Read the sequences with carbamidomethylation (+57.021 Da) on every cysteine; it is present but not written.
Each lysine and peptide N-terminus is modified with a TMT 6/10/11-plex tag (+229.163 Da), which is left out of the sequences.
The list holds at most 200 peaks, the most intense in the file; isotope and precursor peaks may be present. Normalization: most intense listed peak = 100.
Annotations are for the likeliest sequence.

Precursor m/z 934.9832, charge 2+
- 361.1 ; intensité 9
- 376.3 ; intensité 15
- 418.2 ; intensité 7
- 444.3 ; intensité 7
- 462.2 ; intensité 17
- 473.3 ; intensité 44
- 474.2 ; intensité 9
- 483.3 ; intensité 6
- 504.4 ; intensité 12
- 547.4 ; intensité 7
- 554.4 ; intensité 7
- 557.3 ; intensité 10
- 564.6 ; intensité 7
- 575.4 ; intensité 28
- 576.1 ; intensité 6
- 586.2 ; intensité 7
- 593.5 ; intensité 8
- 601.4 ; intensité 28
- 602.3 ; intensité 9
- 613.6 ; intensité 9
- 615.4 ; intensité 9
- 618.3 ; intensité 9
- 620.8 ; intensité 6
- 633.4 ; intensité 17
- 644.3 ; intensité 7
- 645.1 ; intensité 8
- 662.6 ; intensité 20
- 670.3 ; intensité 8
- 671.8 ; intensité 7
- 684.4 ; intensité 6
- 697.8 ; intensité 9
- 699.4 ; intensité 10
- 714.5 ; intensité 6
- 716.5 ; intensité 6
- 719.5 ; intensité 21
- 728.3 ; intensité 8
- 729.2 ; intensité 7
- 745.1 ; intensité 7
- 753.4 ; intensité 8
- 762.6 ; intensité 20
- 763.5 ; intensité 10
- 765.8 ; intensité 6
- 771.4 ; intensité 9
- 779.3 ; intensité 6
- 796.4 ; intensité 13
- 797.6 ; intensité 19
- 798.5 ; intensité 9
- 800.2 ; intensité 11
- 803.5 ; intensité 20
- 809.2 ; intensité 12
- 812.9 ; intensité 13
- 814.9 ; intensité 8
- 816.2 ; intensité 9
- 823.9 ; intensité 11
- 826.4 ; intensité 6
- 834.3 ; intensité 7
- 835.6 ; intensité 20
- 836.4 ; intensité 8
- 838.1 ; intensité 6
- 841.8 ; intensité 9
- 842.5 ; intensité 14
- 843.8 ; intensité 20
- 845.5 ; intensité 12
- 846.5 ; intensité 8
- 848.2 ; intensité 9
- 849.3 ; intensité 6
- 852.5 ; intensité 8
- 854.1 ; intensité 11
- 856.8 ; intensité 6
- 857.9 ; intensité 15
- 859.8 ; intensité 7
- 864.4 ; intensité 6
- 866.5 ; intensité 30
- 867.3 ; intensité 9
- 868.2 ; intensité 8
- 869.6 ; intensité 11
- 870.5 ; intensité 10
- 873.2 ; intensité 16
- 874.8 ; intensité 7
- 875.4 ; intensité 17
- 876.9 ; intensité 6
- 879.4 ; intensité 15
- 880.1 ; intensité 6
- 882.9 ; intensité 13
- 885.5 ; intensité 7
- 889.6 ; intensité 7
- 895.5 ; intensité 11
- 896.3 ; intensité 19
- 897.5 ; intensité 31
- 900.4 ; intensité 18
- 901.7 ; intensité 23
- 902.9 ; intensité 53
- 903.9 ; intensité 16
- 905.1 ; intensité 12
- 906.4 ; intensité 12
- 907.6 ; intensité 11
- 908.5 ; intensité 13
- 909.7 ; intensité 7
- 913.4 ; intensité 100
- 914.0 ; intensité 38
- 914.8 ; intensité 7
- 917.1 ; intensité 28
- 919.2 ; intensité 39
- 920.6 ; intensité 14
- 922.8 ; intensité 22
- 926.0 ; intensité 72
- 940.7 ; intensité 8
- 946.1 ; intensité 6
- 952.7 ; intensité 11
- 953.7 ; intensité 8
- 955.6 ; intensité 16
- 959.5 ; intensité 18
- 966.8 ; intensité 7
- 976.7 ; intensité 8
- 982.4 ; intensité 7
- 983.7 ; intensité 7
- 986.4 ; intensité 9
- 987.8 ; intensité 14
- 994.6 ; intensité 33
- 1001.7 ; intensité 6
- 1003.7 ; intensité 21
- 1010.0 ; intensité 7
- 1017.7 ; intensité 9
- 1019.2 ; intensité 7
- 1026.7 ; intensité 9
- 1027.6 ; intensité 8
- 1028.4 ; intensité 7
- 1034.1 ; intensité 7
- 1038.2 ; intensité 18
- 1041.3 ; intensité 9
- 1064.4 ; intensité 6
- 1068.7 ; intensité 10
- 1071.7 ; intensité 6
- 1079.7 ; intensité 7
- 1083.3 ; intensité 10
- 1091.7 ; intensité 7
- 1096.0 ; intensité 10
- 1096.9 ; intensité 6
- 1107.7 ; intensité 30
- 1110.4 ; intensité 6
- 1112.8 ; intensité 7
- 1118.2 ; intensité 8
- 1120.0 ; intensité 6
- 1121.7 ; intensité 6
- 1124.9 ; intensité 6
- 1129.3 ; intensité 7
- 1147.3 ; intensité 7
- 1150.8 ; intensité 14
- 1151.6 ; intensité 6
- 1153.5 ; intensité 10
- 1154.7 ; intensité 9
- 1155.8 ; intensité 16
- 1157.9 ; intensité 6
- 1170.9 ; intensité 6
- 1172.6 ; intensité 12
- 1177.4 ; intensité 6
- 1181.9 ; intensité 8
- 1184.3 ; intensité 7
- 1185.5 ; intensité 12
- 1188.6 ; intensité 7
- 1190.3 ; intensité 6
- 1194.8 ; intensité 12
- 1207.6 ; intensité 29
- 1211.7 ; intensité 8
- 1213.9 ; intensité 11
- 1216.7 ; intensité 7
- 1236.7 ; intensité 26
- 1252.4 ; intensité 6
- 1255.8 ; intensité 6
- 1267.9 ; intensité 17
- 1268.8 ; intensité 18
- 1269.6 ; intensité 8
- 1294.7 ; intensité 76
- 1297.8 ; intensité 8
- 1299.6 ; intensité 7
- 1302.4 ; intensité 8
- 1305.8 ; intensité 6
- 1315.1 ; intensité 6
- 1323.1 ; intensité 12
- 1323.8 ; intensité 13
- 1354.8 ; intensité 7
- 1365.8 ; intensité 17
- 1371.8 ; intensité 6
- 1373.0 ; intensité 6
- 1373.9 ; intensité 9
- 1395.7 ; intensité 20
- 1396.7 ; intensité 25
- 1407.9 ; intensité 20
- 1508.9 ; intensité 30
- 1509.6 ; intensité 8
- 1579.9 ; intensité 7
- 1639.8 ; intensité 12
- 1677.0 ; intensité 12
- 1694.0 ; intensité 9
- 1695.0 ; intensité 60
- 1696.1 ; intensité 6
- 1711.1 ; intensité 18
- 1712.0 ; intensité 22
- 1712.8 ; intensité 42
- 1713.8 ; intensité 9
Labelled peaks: 361.1 is b1; 444.3 is b2-H2O; 462.2 is b2; 504.4 is y4; 547.4 is a3; 557.3 is b3-H2O; 575.4 is b3; 615.4 is y5-H2O; 633.4 is y5; 662.6 is b4; 719.5 is b5; 762.6 is y6; 763.5 is y6 13C; 866.5 is b6; 875.4 is y7; 926.0 is p-H2O++; 994.6 is b7; 1003.7 is y8; 1107.7 is b8; 1150.8 is y9; 1207.6 is y10; 1236.7 is b9; 1294.7 is y11; 1365.8 is b10; 1407.9 is y12; 1508.9 is y13; 1579.9 is b12; 1695.0 is b13; 1696.1 is b13 13C
Putative IDs: {"MTISGFQIEETIDR": "99%"}
Modified residues: only the fixed ones
Formula: C78[13C]4H134N19[15N]O27S
Calculated monoisotopic mass: 1867.9553 Da
Bond coverage: 12 of 13
Taxon: Rattus norvegicus
Observed mass: 1867.952 Da
Residues whose order the peaks leave open: T11-I12

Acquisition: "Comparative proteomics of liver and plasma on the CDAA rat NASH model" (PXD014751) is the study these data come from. The sample was sourced from Rattus norvegicus. Experimental condition: strain: Han Wistar (RjHan:WI); time: 12 weeks on diet; diet: CDAA and CSAA animals mixed in one TMT plex. The peptides come from proteins digested with trypsin. The mass spectrometer used was Orbitrap Fusion Lumos, with CID as the fragmentation method. Fragments were measured at unit resolution, so match them within 0.5 m/z.